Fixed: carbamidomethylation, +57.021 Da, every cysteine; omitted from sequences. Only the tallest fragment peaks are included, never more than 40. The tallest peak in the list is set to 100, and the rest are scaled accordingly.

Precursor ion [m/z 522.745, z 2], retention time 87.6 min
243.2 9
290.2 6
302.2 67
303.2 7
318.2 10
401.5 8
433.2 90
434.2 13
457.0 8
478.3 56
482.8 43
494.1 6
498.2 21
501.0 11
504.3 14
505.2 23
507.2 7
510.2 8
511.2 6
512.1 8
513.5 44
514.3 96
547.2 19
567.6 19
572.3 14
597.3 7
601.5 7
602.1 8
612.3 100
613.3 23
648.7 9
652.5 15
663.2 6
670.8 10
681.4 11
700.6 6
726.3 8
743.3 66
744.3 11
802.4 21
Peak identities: 302.2 is y(2) +PW, 433.2 is y(3) +M, 547.2 is y(4) +N, 802.4 is y(7) +PSA, 243.2 is b(2) +LE, 498.2 is b(5) +PSA, 612.3 is b(6) +N, 743.3 is b(7) +M, 726.3 is b(7)-NH3, 513.5 is parent-H2O++, 434.2 is y(3) 13C, 613.3 is b(6) 13C, 744.3 is b(7) 13C
Putative peptide: LEPSANMPW - confident, 99%
Elemental formula: C47H69N11O14S
Calculated monoisotopic mass: 1043.4746 Da
Matched intensity: 53%
Bond coverage: 4 of 8
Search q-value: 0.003
Cleavage: one end was not made by the enzyme

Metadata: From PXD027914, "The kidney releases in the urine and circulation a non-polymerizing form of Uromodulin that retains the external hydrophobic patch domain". The biological source of the sample is Homo sapiens. Experimental condition: method: Orbitrap Fusion Lumos, chymotrypsin digest, CID. Protein digestion was performed with chymotrypsin. Fragmentation | CID. The fragment scans are low resolution (about ±0.5 m/z).